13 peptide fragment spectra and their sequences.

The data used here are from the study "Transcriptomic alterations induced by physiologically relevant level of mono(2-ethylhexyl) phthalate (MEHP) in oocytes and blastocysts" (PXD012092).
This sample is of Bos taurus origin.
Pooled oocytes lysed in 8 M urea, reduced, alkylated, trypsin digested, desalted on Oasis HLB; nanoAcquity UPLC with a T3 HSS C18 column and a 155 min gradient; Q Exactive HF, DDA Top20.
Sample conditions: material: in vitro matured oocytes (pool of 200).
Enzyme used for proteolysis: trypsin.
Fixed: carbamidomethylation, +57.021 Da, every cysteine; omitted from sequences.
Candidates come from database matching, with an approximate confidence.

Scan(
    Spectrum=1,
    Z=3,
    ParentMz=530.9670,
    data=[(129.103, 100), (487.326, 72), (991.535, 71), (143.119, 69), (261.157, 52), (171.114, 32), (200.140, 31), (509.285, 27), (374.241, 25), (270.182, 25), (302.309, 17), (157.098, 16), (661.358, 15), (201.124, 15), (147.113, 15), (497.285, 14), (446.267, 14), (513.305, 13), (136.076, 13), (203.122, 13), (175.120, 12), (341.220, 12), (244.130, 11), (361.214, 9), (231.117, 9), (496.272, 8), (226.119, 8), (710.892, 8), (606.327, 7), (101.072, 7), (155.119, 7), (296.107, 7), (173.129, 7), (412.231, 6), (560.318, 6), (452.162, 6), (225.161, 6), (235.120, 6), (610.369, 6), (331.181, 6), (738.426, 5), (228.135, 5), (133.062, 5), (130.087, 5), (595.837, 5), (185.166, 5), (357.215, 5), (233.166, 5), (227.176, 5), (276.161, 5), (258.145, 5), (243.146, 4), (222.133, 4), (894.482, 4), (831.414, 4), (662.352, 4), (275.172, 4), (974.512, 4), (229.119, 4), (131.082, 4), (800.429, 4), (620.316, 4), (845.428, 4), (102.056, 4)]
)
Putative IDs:
* GLVMAKPGSIQPHQK, confident
Modifications: none | Calculated monoisotopic mass: 1589.8712 Da | Mass error: +5.0 ppm | Matched intensity: 47% | Bond coverage: 10 of 14 | Residues the ladder does not order: G1-L2, G8-Q11
Fragment ions: 129.103 = y1-H2O, 991.535 = y9, 143.119 = a2, 171.114 = b2, 509.285 = y4, 270.182 = b3, 661.358 = y12(2+), 147.113 = y1, 496.272 = y9(2+), 710.892 = y13(2+), 101.072 = imm(Q), 412.231 = y3, 560.318 = y10(2+), 331.181 = internal MAK, 130.087 = y1-NH3, 595.837 = y11(2+), 258.145 = y2-NH3, 894.482 = y8, 275.172 = y2, 974.512 = y9-NH3, 620.316 = y5-NH3

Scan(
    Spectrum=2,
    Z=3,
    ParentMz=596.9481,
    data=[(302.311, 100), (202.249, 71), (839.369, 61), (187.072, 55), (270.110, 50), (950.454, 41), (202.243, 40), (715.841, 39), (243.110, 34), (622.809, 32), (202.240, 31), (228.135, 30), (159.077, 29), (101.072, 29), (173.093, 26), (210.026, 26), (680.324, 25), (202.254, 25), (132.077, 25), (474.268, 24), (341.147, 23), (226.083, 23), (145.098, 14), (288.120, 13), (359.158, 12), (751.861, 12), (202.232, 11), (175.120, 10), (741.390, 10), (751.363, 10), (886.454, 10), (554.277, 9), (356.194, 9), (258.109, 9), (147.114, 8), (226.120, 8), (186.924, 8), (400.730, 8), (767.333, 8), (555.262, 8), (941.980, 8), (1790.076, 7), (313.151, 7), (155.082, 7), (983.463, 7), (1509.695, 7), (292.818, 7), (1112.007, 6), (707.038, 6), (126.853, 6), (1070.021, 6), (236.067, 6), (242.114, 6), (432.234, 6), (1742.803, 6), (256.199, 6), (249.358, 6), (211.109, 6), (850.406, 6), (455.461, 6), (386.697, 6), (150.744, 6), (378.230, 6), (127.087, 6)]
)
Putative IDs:
* DATAADGGSQDAQAAAGRR, probable
Modifications: none | Calculated monoisotopic mass: 1787.8147 Da | Mass error: +4.4 ppm | Matched intensity: 31% | Bond coverage: 7 of 18 | Residues the ladder does not order: D1-A2, G7-D11, A12-R18
Fragment ions: 187.072 = b2, 270.110 = b3-H2O, 715.841 = y15(2+), 622.809 = y13(2+), 159.077 = a2, 101.072 = imm(Q), 680.324 = y14(2+), 341.147 = b4-H2O, 288.120 = b3, 359.158 = b4, 751.861 = y16(2+) iso1, 175.120 = y1, 751.363 = y16(2+), 258.109 = internal AAD, 400.730 = y8(2+)

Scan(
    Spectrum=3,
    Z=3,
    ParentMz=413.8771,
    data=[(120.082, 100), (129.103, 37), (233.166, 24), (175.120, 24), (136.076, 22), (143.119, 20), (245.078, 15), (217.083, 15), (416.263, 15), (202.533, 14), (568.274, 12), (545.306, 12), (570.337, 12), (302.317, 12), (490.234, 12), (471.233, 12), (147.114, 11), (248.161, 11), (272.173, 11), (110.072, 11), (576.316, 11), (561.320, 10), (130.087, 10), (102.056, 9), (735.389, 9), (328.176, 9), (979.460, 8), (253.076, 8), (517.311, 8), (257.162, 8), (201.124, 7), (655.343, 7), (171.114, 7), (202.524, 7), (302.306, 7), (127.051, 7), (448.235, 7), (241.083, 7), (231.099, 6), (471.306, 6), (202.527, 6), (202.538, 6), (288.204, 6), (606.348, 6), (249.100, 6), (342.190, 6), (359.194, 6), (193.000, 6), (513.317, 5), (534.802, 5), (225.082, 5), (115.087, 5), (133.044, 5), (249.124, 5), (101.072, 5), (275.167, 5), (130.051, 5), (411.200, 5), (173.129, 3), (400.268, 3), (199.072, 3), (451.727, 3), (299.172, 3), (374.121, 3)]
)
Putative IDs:
* FIDEETKETK, confident
Modifications: none | Calculated monoisotopic mass: 1238.6030 Da | Mass error: +5.2 ppm | Matched intensity: 36% | Bond coverage: 5 of 9 | Residues the ladder does not order: F1-I2, D3-E4, T6-E8
Fragment ions: 120.082 = imm(F), 129.103 = y1-H2O, 233.166 = a2, 490.234 = y8(2+), 147.114 = y1, 248.161 = y2, 130.087 = y1-NH3, 102.056 = imm(E), 735.389 = y6, 979.460 = y8, 606.348 = y5, 359.194 = y3-H2O, 374.121 = internal DEE

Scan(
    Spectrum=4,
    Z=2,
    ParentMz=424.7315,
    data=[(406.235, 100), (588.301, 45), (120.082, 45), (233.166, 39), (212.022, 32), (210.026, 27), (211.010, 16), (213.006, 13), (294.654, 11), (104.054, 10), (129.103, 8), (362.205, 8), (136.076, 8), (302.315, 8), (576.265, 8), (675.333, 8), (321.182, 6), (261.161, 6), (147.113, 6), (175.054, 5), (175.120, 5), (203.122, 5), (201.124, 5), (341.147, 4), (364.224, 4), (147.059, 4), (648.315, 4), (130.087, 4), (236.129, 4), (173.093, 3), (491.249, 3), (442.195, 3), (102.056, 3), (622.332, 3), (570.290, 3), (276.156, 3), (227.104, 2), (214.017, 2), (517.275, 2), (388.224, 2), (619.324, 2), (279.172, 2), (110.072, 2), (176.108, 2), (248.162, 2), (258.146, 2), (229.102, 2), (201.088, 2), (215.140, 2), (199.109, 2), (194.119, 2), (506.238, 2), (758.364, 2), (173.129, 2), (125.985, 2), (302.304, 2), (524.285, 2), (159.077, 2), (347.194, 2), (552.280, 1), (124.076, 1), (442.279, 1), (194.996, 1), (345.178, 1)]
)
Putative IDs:
* FLPENTK, confident
Modifications: none | Calculated monoisotopic mass: 847.4440 Da | Mass error: +5.3 ppm | Matched intensity: 37% | Bond coverage: 5 of 6 | Residues the ladder does not order: F1-L2
Fragment ions: 588.301 = y5, 120.082 = imm(F), 233.166 = a2, 294.654 = y5(2+), 129.103 = y1-H2O, 362.205 = y3, 261.161 = b2, 147.113 = y1, 341.147 = internal PEN, 130.087 = y1-NH3, 491.249 = y4, 442.195 = internal PENT, 102.056 = imm(E), 570.290 = y5-H2O, 248.162 = y2, 345.178 = y3-NH3

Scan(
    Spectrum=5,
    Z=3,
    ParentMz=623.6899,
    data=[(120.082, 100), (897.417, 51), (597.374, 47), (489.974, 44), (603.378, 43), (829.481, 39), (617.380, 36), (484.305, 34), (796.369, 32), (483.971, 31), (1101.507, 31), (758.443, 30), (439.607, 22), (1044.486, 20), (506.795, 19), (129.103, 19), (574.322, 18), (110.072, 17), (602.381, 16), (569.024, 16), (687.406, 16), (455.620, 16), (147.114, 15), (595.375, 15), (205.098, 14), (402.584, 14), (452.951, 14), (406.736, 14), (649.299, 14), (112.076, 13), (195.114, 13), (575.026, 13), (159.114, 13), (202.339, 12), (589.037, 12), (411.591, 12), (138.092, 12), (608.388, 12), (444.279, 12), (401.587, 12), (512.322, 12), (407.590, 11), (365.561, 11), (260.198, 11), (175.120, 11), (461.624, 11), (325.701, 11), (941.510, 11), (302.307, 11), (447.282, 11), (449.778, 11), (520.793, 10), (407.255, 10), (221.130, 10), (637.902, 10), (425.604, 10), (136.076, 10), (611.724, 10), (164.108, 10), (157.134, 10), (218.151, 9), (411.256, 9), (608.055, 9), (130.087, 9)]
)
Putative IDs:
* IRKEGLDEVAAIINEAK, probable
Modifications: none | Calculated monoisotopic mass: 1868.0367 Da | Mass error: +6.0 ppm | Matched intensity: 16% | Bond coverage: 8 of 16 | Residues the ladder does not order: I1-D7, I13-E15
Fragment ions: 829.481 = y8, 758.443 = y7, 129.103 = y1-H2O, 574.322 = y5, 687.406 = y6, 147.114 = y1, 406.736 = b7(2+), 941.510 = b8, 520.793 = b9(2+), 218.151 = y2, 130.087 = y1-NH3

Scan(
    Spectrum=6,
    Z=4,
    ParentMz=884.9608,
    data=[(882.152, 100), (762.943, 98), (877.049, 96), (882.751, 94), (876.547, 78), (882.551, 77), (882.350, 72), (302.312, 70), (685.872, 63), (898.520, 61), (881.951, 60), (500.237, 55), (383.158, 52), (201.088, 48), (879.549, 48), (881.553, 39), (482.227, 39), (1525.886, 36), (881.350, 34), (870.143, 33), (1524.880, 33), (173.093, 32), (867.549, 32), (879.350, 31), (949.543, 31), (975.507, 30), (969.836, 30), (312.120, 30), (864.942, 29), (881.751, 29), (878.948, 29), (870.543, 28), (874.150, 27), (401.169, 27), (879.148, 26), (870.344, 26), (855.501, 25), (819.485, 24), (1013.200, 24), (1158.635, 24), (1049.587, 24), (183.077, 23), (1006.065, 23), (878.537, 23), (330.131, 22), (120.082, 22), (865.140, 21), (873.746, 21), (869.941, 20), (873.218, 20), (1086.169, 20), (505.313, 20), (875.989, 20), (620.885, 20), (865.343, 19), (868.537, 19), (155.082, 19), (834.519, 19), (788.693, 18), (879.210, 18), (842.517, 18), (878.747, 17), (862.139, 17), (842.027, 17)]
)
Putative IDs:
* EAEAVIPDHCVFASNTSALPIGEIATVSKRPEK, probable
Modifications: only the fixed ones | Calculated monoisotopic mass: 3535.7981 Da | Mass error: +4.5 ppm | Matched intensity: 32% | Bond coverage: 11 of 32 | Residues the ladder does not order: E1-A2, P7-V11, F12-A13, N15-T16, S17-A18, P20-K33
Fragment ions: 762.943 = y14(2+), 898.520 = y17(2+), 500.237 = b5, 383.158 = b4-H2O, 201.088 = b2, 482.227 = b5-H2O, 1525.886 = y14 iso1, 1524.880 = y14, 173.093 = a2, 975.507 = y27(3+), 312.120 = b3-H2O, 401.169 = b4, 819.485 = y15(2+), 1013.200 = y28(3+), 1158.635 = y22(2+), 1049.587 = y20(2+), 183.077 = b2-H2O, 1006.065 = y19(2+), 330.131 = b3, 120.082 = imm(F)

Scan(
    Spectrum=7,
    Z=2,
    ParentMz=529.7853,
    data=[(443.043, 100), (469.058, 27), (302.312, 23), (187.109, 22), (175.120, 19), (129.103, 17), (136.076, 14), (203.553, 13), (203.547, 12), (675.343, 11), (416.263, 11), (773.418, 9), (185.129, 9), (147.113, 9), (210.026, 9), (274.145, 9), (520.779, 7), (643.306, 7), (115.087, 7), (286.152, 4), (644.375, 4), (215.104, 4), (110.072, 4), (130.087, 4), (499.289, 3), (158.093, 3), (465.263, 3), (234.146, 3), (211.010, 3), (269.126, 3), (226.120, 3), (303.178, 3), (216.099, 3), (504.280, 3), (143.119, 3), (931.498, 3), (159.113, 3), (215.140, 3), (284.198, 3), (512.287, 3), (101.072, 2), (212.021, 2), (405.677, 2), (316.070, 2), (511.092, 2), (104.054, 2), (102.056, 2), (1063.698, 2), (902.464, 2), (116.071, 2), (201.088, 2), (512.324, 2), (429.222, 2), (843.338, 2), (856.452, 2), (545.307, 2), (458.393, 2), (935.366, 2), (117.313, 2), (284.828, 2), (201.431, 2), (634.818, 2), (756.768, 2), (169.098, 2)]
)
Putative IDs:
* EREVELGAR, confident
Modifications: none | Calculated monoisotopic mass: 1057.5516 Da | Mass error: +4.2 ppm | Matched intensity: 17% | Bond coverage: 7 of 8 | Residues the ladder does not order: G7-A8
Fragment ions: 175.120 = y1, 416.263 = y4, 773.418 = y7, 520.779 = prec-H2O(2+), 643.306 = b5, 286.152 = b2, 644.375 = y6, 158.093 = y1-NH3, 465.263 = y8(2+), 269.126 = b2-NH3, 303.178 = y3, 102.056 = a1, 545.307 = y5

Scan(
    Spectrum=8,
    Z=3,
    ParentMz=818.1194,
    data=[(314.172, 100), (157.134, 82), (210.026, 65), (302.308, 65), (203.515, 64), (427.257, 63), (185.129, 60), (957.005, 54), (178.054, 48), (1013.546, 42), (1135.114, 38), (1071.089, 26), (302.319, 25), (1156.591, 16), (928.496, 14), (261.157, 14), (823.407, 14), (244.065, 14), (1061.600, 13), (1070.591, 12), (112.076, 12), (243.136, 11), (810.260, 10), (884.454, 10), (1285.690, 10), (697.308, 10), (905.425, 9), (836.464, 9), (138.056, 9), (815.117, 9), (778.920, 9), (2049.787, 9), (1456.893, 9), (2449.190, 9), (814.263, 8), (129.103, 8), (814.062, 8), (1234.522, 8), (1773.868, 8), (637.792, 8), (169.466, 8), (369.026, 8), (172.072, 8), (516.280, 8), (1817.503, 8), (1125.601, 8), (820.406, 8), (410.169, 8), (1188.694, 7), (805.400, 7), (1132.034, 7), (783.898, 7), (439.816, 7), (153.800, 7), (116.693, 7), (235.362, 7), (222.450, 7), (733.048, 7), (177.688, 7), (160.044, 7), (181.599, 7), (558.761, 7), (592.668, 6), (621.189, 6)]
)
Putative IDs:
* AIEILGGELGSKKPVHPNDHVNK, probable
Modifications: none | Calculated monoisotopic mass: 2451.3234 Da | Mass error: +5.3 ppm | Matched intensity: 42% | Bond coverage: 9 of 22 | Residues the ladder does not order: A1-I2, G7-L9, G10-K13, P14-H16, P17-V21, N22-K23
Fragment ions: 314.172 = b3, 157.134 = a2, 427.257 = b4, 185.129 = b2, 957.005 = y18(2+), 1013.546 = y19(2+), 1156.591 = y10, 928.496 = y17(2+), 261.157 = y2, 823.407 = y7, 243.136 = internal IE, 778.920 = y14(2+), 129.103 = y1-H2O, 1125.601 = y21-H2O(2+), 805.400 = y7-H2O

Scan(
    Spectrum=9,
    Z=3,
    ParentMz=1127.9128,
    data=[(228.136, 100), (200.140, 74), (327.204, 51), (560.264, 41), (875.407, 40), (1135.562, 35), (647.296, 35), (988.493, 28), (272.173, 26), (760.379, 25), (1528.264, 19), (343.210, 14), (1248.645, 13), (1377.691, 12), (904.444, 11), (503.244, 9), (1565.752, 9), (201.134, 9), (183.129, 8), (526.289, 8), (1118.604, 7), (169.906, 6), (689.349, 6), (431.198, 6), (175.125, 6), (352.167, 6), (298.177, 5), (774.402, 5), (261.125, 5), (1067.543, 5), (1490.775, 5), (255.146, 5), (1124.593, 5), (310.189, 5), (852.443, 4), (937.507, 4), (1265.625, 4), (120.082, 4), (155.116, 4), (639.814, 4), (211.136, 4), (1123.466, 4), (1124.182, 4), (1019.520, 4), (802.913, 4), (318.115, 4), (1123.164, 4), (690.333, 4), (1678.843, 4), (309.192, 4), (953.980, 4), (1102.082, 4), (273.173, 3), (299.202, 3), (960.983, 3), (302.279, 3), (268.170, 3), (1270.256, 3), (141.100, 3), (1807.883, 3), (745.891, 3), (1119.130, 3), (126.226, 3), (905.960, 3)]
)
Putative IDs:
* NIVPLSLDSPTHAVCVLGMEIFLDISGCAPR, confident
Modifications: only the fixed ones | Calculated monoisotopic mass: 3380.6931 Da | Mass error: +6.9 ppm | Matched intensity: 79% | Bond coverage: 18 of 30 | Residues the ladder does not order: N1-I2, P4-D8, S9-C15, P30-R31
Fragment ions: 228.136 = b2, 200.140 = a2, 327.204 = b3, 560.264 = y5, 875.407 = y8, 1135.562 = y10, 647.296 = y6, 988.493 = y9, 272.173 = y2, 760.379 = y7, 1528.264 = y28(2+), 343.210 = y3, 1248.645 = y11, 1377.691 = y12, 503.244 = y4, 1565.752 = y14, 526.289 = internal PLSLD, 689.349 = y12(2+), 431.198 = internal LGME, 298.177 = internal PLS, 1067.543 = b20(2+), 255.146 = y2-NH3, 852.443 = b16(2+), 937.507 = b18(2+), 1265.625 = y23(2+), 120.082 = imm(F), 802.913 = b15(2+), 318.115 = internal GME, 1678.843 = y15, 309.192 = b3-H2O

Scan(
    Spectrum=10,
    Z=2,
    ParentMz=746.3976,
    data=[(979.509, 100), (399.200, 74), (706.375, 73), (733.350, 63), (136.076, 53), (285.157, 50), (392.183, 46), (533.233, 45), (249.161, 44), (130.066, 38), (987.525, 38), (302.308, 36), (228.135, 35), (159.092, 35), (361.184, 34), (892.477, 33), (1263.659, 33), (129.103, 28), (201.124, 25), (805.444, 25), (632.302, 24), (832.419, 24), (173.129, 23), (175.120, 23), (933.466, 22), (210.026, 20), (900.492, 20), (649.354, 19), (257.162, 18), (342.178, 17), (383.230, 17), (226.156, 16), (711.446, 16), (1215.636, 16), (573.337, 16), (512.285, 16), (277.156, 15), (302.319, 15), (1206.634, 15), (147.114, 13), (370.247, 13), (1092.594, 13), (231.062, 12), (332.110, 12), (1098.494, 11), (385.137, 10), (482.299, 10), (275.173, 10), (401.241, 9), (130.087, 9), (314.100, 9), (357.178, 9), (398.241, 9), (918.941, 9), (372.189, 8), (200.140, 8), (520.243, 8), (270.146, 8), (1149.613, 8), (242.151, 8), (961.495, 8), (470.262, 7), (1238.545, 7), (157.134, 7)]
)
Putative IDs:
* YLDLSGNGVGLQGAK, confident
Modifications: none | Calculated monoisotopic mass: 1490.7729 Da | Mass error: +5.2 ppm | Matched intensity: 25% | Bond coverage: 7 of 14 | Residues the ladder does not order: Y1-L2, G6-V9, G10-Q12, G13-A14
Fragment ions: 136.076 = imm(Y), 392.183 = b3, 249.161 = a2, 987.525 = y11, 129.103 = y1-H2O, 201.124 = y2-NH3, 900.492 = y10, 257.162 = y3-H2O, 1215.636 = y13, 573.337 = y6, 277.156 = b2, 147.114 = y1, 275.173 = y3, 130.087 = y1-NH3, 398.241 = internal VGLQ, 372.189 = internal LSGN, 200.140 = y2-H2O

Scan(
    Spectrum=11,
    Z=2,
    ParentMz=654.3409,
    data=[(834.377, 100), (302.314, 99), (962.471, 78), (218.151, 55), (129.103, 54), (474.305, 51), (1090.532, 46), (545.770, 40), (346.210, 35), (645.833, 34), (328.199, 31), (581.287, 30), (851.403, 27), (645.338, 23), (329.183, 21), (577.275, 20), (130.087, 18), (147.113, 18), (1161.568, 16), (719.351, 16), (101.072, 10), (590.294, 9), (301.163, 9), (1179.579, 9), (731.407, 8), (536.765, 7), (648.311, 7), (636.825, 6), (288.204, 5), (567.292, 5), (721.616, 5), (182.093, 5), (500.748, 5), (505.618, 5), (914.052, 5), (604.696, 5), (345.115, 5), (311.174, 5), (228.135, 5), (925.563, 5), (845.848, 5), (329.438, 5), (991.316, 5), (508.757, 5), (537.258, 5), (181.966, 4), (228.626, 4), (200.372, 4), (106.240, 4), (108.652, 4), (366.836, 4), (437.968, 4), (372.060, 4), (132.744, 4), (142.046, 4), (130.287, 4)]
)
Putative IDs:
* SGRFEAADKQAK, confident
Modifications: none | Calculated monoisotopic mass: 1306.6630 Da | Mass error: +3.3 ppm | Matched intensity: 73% | Bond coverage: 8 of 11 | Residues the ladder does not order: S1-R3, F4-E5
Fragment ions: 834.377 = b8, 962.471 = b9, 218.151 = y2, 129.103 = y1-H2O, 474.305 = y4, 1090.532 = b10, 545.770 = b10(2+), 346.210 = y3, 645.833 = prec-NH3(2+), 328.199 = y3-H2O, 581.287 = b11(2+), 645.338 = prec-H2O(2+), 329.183 = y3-NH3, 577.275 = b5, 130.087 = y1-NH3, 147.113 = y1, 1161.568 = b11, 719.351 = b7, 101.072 = imm(Q), 301.163 = b3, 731.407 = y7, 536.765 = b10-H2O(2+), 648.311 = b6, 537.258 = b10-NH3(2+)

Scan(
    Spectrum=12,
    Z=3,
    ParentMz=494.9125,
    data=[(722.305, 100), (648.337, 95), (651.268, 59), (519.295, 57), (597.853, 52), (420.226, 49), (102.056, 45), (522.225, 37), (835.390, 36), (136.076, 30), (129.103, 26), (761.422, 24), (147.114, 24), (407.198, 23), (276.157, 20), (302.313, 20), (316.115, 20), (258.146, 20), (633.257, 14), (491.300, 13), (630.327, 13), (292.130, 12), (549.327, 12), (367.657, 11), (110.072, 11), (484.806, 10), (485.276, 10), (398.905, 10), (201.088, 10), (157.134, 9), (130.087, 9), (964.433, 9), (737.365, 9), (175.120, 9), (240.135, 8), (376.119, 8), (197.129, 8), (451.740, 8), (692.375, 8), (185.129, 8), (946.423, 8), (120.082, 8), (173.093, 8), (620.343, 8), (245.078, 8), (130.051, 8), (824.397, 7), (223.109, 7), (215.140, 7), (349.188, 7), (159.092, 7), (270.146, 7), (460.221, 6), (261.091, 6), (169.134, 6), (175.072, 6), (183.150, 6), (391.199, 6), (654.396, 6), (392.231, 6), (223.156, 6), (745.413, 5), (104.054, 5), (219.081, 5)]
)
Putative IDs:
* KGYAVELAEDMEK, confident
Modifications: none | Calculated monoisotopic mass: 1481.7072 Da | Mass error: +5.7 ppm | Matched intensity: 75% | Bond coverage: 10 of 12 | Residues the ladder does not order: K1-Y3
Fragment ions: 722.305 = y6, 648.337 = b6, 651.268 = y5, 519.295 = b5, 420.226 = b4, 102.056 = imm(E), 522.225 = y4, 835.390 = y7, 136.076 = imm(Y), 129.103 = y1-H2O, 761.422 = b7, 147.114 = y1, 407.198 = y3, 276.157 = y2, 316.115 = internal AED, 258.146 = y2-H2O, 633.257 = y5-H2O, 491.300 = a5, 630.327 = b6-H2O, 292.130 = internal GYA, 201.088 = internal AE, 157.134 = internal LA-CO, 130.087 = y1-NH3, 964.433 = y8, 376.119 = internal EDM, 185.129 = internal LA, 946.423 = y8-H2O, 173.093 = internal AE-CO, 620.343 = a6, 245.078 = internal ED, 349.188 = b3, 261.091 = internal ME, 391.199 = internal GYAV, 392.231 = a4, 104.054 = imm(M)

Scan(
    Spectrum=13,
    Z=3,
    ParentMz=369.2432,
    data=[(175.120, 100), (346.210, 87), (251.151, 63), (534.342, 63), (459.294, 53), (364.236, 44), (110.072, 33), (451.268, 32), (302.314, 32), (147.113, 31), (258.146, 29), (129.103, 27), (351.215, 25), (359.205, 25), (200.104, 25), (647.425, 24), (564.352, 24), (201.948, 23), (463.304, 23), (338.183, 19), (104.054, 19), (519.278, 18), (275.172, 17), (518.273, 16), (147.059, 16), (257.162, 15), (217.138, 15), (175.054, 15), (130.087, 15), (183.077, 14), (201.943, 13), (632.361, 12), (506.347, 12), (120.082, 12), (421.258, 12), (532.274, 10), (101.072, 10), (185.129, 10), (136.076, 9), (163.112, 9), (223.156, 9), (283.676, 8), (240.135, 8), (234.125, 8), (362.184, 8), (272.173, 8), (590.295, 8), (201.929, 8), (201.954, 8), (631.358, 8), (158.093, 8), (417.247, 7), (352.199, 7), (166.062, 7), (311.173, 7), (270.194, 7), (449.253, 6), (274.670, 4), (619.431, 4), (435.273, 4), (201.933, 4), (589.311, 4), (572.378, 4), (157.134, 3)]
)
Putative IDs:
* LHIVALIAQK, confident
Modifications: none | Calculated monoisotopic mass: 1104.7019 Da | Mass error: +5.3 ppm | Matched intensity: 51% | Bond coverage: 8 of 9 | Residues the ladder does not order: L1-H2
Fragment ions: 346.210 = y3, 251.151 = b2, 534.342 = b5, 459.294 = y4, 364.236 = b3, 110.072 = imm(H), 147.113 = y1, 258.146 = y2-NH3, 129.103 = y1-H2O, 200.104 = internal AQ, 647.425 = b6, 463.304 = b4, 275.172 = y2, 257.162 = y2-H2O, 130.087 = y1-NH3, 506.347 = a5, 421.258 = internal HIVA, 101.072 = imm(Q), 185.129 = internal AL, 223.156 = a2, 619.431 = a6, 572.378 = y5, 157.134 = internal AL-CO